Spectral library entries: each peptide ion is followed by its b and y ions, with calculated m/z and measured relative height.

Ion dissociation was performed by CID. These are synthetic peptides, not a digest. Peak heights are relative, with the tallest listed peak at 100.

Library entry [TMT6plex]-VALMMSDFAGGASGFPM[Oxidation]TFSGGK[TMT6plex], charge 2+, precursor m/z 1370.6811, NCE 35
400.2757 = 7 (b2)
433.2972 = 3 (y2)
490.3187 = 10 (y3)
513.3598 = 23 (b3)
577.3507 = 20 (y4)
644.4003 = 33 (b4)
724.4191 = 17 (y5)
775.4408 = 33 (b5)
825.4668 = 17 (y6)
862.4728 = 17 (b6)
972.5022 = 3 (y7)
977.4998 = 100 (b7)
1069.5549 = 70 (y8)
1124.5681 = 50 (b8)
1195.6052 = 63 (b9)
1216.6234 = 10 (y9)
1252.6267 = 30 (b10)
1273.6448 = 20 (y10)
1309.6482 = 30 (b11)
1380.6853 = 27 (b12)
1431.7140 = 10 (y12)
1467.7173 = 23 (b13)
1488.7355 = 10 (y13)
1524.7388 = 13 (b14)
1545.7568 = 30 (y14)
1616.7941 = 13 (y15)
1671.8073 = 63 (b15)
1763.8624 = 20 (y16)
1878.8894 = 3 (y17)
1965.9214 = 7 (y18)

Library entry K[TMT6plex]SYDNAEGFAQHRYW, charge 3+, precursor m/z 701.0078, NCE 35
223.1522 = 6 (b2^2)
331.1639 = 14 (y4^2)
368.1605 = 14 (y2)
419.2188 = 8 (b5^2)
430.7117 = 25 (y6^2)
445.2972 = 17 (b2)
454.7374 = 11 (b6^2)
504.2459 = 17 (y7^2)
519.2587 = 8 (b7^2)
524.2616 = 69 (y3)
532.7567 = 67 (y8^2)
547.7694 = 11 (b8^2)
597.2780 = 33 (y9^2)
608.3605 = 33 (b3)
621.3036 = 17 (b9^2)
632.7965 = 92 (y10^2)
656.8222 = 22 (b10^2)
661.3205 = 94 (y4)
689.8180 = 67 (y11^2)
720.8515 = 3 (b11^2)
723.3875 = 81 (b4)
747.3315 = 6 (y12^2)
789.3791 = 100 (y5)
828.8631 = 6 (y13^2)
837.4304 = 31 (b5)
860.4162 = 69 (y6)
867.4315 = 78 (b13^2)
872.3792 = 6 (y14^2)
908.4675 = 25 (b6)
948.9631 = 11 (b14^2)
1007.4846 = 22 (y7)
1037.5101 = 39 (b7)
1064.5061 = 58 (y8)
1094.5316 = 17 (b8)
1193.5487 = 17 (y9)
1241.6000 = 11 (b9)
1264.5858 = 6 (y10)
1312.6371 = 8 (b10)
1378.6287 = 3 (y11)
1440.6957 = 6 (b11)

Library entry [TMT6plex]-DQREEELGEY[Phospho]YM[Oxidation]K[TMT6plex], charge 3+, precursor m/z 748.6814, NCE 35
315.1821 = 6 (b3^2)
343.6909 = 2 (y3^2)
345.1971 = 63 (b1)
376.2757 = 30 (y1)
379.7034 = 13 (b4^2)
444.2246 = 33 (b5^2)
465.2057 = 2 (y4^2)
473.2557 = 6 (b2)
508.7459 = 48 (b6^2)
523.3112 = 9 (y2)
529.7270 = 2 (y5^2)
558.2377 = 5 (y6^2)
565.2880 = 100 (b7^2)
593.7987 = 50 (b8^2)
614.7798 = 3 (y7^2)
629.3568 = 3 (b3)
658.3200 = 57 (b9^2)
679.3011 = 6 (y8^2)
686.3745 = 19 (y3)
758.3994 = 2 (b4)
779.8348 = 33 (b10^2)
808.3436 = 2 (y10^2)
861.3665 = 25 (b11^2)
886.3942 = 5 (y11^2)
887.4420 = 4 (b5)
929.4041 = 14 (y4)
934.8842 = 8 (b12^2)
950.4235 = 5 (y12^2)
1016.4846 = 5 (b6)
1058.4468 = 6 (y5)
1115.4681 = 28 (y6)
1129.5687 = 4 (b7)
1186.5901 = 2 (b8)
1228.5522 = 11 (y7)
1357.5948 = 2 (y8)

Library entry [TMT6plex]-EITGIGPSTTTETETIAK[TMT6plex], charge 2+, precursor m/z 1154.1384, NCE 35
359.2128 = 20 (b1)
376.2757 = 12 (y1)
447.3128 = 22 (y2)
472.2969 = 23 (b2)
560.3969 = 8 (y3)
573.3445 = 26 (b3)
630.3660 = 70 (b4)
661.4446 = 19 (y4)
662.3639 = 3 (y10^2)
743.4501 = 75 (b5)
782.9170 = 3 (y13^2)
790.4872 = 8 (y5)
800.4716 = 45 (b6)
891.5349 = 24 (y6)
897.5243 = 1 (b7)
975.0356 = 2 (y17^2)
984.5563 = 8 (b8)
1020.5775 = 11 (y7)
1085.6040 = 6 (b9)
1121.6251 = 15 (y8)
1186.6517 = 5 (b10)
1222.6729 = 16 (y9)
1287.6993 = 4 (b11)
1323.7205 = 10 (y10)
1410.7526 = 5 (y11)
1416.7419 = 11 (b12)
1507.8053 = 45 (y12)
1517.7897 = 3 (b13)
1564.8268 = 100 (y13)
1646.8323 = 9 (b14)
1677.9108 = 9 (y14)
1734.9323 = 17 (y15)
1747.8799 = 5 (b15)
1835.9800 = 15 (y16)
1860.9640 = 7 (b16)
1932.0011 = 9 (b17)
1949.0640 = 5 (y17)

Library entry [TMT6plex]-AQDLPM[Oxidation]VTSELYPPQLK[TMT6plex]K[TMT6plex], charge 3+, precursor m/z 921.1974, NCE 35
376.2757 = 5 (y1)
429.2659 = 2 (b2)
487.8418 = 2 (y4^2)
536.3682 = 8 (y5^2)
544.2928 = 27 (b3)
584.8945 = 71 (y6^2)
657.3769 = 44 (b4)
666.4262 = 10 (y7^2)
722.9683 = 7 (y8^2)
733.5336 = 5 (y2)
787.4895 = 3 (y9^2)
831.0056 = 2 (y10^2)
846.6177 = 5 (y3)
881.5294 = 3 (y11^2)
901.4651 = 15 (b6)
974.6763 = 3 (y4)
1000.5335 = 10 (b7)
1053.1077 = 3 (y14^2)
1071.7290 = 17 (y5)
1101.5812 = 7 (b8)
1109.6497 = 15 (y15^2)
1168.7819 = 100 (y6)
1193.6582 = 5 (b17^2)
1317.6558 = 3 (b10)
1331.8451 = 10 (y7)
1430.7399 = 5 (b11)
1444.9292 = 2 (y8)
1593.8032 = 14 (b12)

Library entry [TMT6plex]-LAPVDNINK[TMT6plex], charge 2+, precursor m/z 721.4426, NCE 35
343.2543 = 80 (b1)
359.2265 = 2 (y4^2)
376.2757 = 22 (y1)
414.2914 = 100 (b2)
416.7399 = 6 (y5^2)
490.3187 = 36 (y2)
511.3441 = 3 (b3)
514.8005 = 6 (y7^2)
550.3191 = 9 (y8^2)
603.4027 = 9 (y3)
610.4125 = 12 (b4)
717.4457 = 31 (y4)
725.4395 = 5 (b5)
832.4726 = 9 (y5)
839.4824 = 5 (b6)
931.5410 = 3 (y6)
952.5665 = 5 (b7)
1028.5938 = 58 (y7)
1066.6094 = 3 (b8)
1099.6309 = 19 (y8)

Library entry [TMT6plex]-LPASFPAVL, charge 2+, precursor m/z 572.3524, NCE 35
231.1703 = 8 (y2)
343.2543 = 8 (b1)
399.2602 = 75 (y4)
511.3441 = 4 (b3)
546.3286 = 4 (y5)
598.3762 = 4 (b4)
745.4446 = 100 (b5)
801.4505 = 4 (y8)
913.5345 = 42 (b7)

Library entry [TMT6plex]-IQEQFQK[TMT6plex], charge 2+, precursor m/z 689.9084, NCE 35
343.2543 = 65 (b1)
376.2757 = 83 (y1)
454.7556 = 2 (y5^2)
471.3128 = 32 (b2)
504.3343 = 43 (y2)
518.7849 = 15 (y6^2)
600.3555 = 65 (b3)
651.4027 = 62 (y3)
728.4140 = 43 (b4)
779.4613 = 55 (y4)
875.4824 = 32 (b5)
908.5039 = 48 (y5)
1003.5410 = 40 (b6)
1036.5625 = 100 (y6)

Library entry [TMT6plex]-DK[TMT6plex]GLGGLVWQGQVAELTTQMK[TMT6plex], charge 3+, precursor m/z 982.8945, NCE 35
345.1971 = 4 (b1)
376.2757 = 16 (y1)
436.7839 = 2 (b4^2)
465.2946 = 2 (b5^2)
475.7808 = 2 (y6^2)
493.8054 = 6 (b6^2)
507.3162 = 10 (y2)
550.3474 = 11 (b7^2)
575.8206 = 2 (y8^2)
599.8817 = 12 (b8^2)
625.3548 = 2 (y9^2)
635.3748 = 8 (y3)
689.3841 = 3 (y10^2)
692.9213 = 11 (b9^2)
702.4550 = 4 (b2)
717.8948 = 4 (y11^2)
736.4225 = 17 (y4)
756.9506 = 21 (b10^2)
759.4765 = 5 (b3)
781.9241 = 5 (y12^2)
785.4613 = 12 (b11^2)
837.4702 = 28 (y5)
849.4906 = 42 (b12^2)
872.5605 = 8 (b4)
874.9637 = 10 (y13^2)
899.0248 = 36 (b13^2)
924.4980 = 6 (y14^2)
929.5820 = 19 (b5)
934.5433 = 27 (b14^2)
950.5542 = 100 (y6)
999.0646 = 29 (b15^2)
1009.5507 = 1 (y16^2)
1038.0615 = 2 (y17^2)
1055.6067 = 30 (b16^2)
1079.5968 = 19 (y7)
1094.6035 = 3 (y18^2)
1099.6876 = 7 (b7)
1106.1305 = 10 (b17^2)
1123.1143 = 2 (y19^2)
1150.6339 = 30 (y8)
1156.6544 = 6 (b18^2)
1198.7560 = 15 (b8)
1220.6836 = 16 (b19^2)
1249.7024 = 11 (y9)
1286.2039 = 8 (b20^2)
1301.7432 = 7 (y20^2)
1377.7609 = 5 (y10)
1384.8353 = 5 (b9)
1434.7823 = 9 (y11)
1512.8939 = 3 (b10)
1562.8409 = 2 (y12)
1569.9153 = 1 (b11)
1748.9203 = 2 (y13)
1797.0424 = 1 (b13)

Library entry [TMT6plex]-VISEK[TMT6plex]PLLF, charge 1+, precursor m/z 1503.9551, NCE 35
442.3227 = 1 (b2)
529.3547 = 1 (b3)
658.3973 = 6 (b4)
846.5651 = 14 (y5)
975.6076 = 3 (y6)
1015.6552 = 100 (b5)
1062.6396 = 11 (y7)
1112.7080 = 4 (b6)
1175.7238 = 12 (y8)
1225.7920 = 34 (b7)
1338.8761 = 74 (b8)

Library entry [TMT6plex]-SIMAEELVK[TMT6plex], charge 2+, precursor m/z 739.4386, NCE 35
317.2022 = 44 (b1)
359.2390 = 3 (y4^2)
376.2757 = 99 (y1)
430.2863 = 59 (b2)
475.3441 = 53 (y2)
561.3268 = 76 (b3)
588.4282 = 70 (y3)
632.3639 = 52 (b4)
717.4708 = 70 (y4)
761.4065 = 67 (b5)
846.5134 = 54 (y5)
890.4491 = 100 (b6)
917.5505 = 86 (y6)
1003.5331 = 94 (b7)
1048.5909 = 98 (y7)
1102.6016 = 90 (b8)
1161.6750 = 38 (y8)

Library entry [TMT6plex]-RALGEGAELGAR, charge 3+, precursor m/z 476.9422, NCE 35
175.1190 = 10 (y1)
193.6393 = 3 (b1^2)
229.1579 = 6 (b2^2)
246.1561 = 1 (y2)
285.6999 = 6 (b3^2)
303.1775 = 19 (y3)
314.2106 = 5 (b4^2)
378.7319 = 43 (b5^2)
407.2426 = 10 (b6^2)
416.2616 = 60 (y4)
430.2170 = 1 (y9^2)
442.7612 = 19 (b7^2)
507.2825 = 100 (b8^2)
545.3042 = 19 (y5)
563.8245 = 21 (b9^2)
570.3925 = 2 (b3)
592.3353 = 80 (b10^2)
616.3413 = 7 (y6)
627.8538 = 48 (b11^2)
673.3628 = 29 (y7)
756.4565 = 2 (b5)
802.4053 = 2 (y8)
813.4780 = 2 (b6)
859.4268 = 3 (y9)
884.5151 = 1 (b7)
972.5109 = 2 (y10)
1013.5577 = 2 (b8)

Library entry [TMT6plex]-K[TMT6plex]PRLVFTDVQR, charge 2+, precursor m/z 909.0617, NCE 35
402.2459 = 45 (y3)
489.2744 = 2 (y8^2)
517.2729 = 4 (y4)
587.4281 = 11 (b1)
600.4051 = 2 (b6^2)
650.9289 = 2 (b7^2)
708.4424 = 32 (b8^2)
757.9766 = 5 (b9^2)
765.3890 = 3 (y6)
822.0059 = 27 (b10^2)
840.5820 = 6 (b3)
864.4574 = 7 (y7)
977.5414 = 4 (y8)
1052.7345 = 3 (b5)
1133.6426 = 2 (y9)
1230.6953 = 6 (y10)
1300.8506 = 1 (b7)
1415.8774 = 100 (b8)
1514.9459 = 5 (b9)
1643.0045 = 20 (b10)